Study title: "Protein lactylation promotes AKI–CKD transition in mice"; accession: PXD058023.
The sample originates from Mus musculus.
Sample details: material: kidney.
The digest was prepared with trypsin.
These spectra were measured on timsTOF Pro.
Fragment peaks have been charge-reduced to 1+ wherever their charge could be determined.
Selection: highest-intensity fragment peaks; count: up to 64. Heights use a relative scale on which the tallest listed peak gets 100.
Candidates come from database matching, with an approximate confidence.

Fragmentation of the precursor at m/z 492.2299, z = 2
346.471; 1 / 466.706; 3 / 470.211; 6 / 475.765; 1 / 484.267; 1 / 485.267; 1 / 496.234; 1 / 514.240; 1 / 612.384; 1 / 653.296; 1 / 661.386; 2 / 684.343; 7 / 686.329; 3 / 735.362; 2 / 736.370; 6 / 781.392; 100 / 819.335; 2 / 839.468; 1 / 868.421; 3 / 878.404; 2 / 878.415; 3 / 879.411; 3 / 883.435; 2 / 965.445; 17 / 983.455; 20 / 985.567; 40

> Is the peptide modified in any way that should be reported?
Yes. The peptide carries the following: hydroxyisobutyrylation on K4 and carbamidomethylation on C5.

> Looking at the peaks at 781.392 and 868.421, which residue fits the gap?
Gap of 87.029 observed, consistent with residue mass 87.032 for serine (S).

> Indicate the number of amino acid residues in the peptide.
Number of residues: 7.

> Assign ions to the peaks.
470.211 -> y3, 684.343 -> y4, 781.392 -> y5, 868.421 -> y6, 496.234 -> b4-H2O, 819.335 -> b6-H2O, 983.455 -> precursor

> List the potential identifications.
DSPK(hib)C(cam)YK
Probability: 90%